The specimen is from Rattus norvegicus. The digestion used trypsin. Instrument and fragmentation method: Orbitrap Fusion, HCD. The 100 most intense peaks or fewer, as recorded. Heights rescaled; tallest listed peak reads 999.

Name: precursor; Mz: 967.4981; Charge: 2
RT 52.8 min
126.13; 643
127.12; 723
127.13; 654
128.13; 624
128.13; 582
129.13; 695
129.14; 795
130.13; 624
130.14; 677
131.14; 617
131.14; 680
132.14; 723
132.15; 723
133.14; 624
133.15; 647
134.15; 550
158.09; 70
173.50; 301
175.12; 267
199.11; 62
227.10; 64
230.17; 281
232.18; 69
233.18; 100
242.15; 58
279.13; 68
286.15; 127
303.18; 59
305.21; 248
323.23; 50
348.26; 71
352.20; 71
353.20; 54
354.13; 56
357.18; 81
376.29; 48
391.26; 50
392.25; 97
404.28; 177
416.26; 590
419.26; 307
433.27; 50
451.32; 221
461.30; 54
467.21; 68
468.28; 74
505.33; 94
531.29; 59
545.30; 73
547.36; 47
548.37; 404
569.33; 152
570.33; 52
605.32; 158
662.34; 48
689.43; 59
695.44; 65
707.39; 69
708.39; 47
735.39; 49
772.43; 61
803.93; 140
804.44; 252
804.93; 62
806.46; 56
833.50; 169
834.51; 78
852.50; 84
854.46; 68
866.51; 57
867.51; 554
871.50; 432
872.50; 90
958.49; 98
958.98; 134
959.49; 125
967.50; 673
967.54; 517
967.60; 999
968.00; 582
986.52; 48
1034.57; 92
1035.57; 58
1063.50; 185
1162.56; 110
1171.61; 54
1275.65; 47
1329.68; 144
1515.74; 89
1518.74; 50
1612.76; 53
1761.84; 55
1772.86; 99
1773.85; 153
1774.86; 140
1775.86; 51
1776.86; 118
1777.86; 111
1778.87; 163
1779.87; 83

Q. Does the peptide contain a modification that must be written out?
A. Yes: a TMTpro tag on the N-terminus.

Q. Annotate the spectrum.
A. 175.12 (y(1) +R) | 303.18 (y(2) +Q) | 416.26 (y(3) +L) | 531.29 (y(4) +D) | 772.43 (y(6) +LQ) | 871.50 (y(7) +V) | 986.52 (y(8) +D) | 1171.61 (y(10) +GQ) | 1329.68 (y(12) +GT) | 1515.74 (y(14) +GE) | 419.26 (b(1) +[+304.2071]-N) | 605.32 (b(3) +GE) | 662.34 (b(4) +G) | 1063.50 (b(8)) | 1162.56 (b(9) +V) | 1275.65 (b(10) +L) | 1518.74 (b(12) +QD) | 158.09 (y(1)-17) | 286.15 (y(2)-17) | 391.26 (a(1)) | 958.49 (parent-18^2+) | 958.98 (parent-17^2+) | 967.50 (parent^2+) | 357.18 (internal LQD) | 305.21 (tag ion) | 126.13 (reporter) | 127.12 (reporter) | 127.13 (reporter) | 128.13 (reporter) | 128.13 (reporter) | 129.13 (reporter) | 129.14 (reporter) | 130.13 (reporter) | 130.14 (reporter) | 131.14 (reporter) | 131.14 (reporter) | 132.14 (reporter) | 132.15 (reporter) | 133.14 (reporter) | 133.15 (reporter) | 134.15 (reporter) | 872.50 (y(7) M+1) | 959.49 (parent-17^2+ M+1) | 968.00 (parent^2+ M+1)

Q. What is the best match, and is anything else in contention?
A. [+304.2071]-NGEGTGQDVLQDLQR
Certainty: high

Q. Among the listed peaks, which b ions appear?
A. b1, b3, b4, b8, b9, b10 and b12.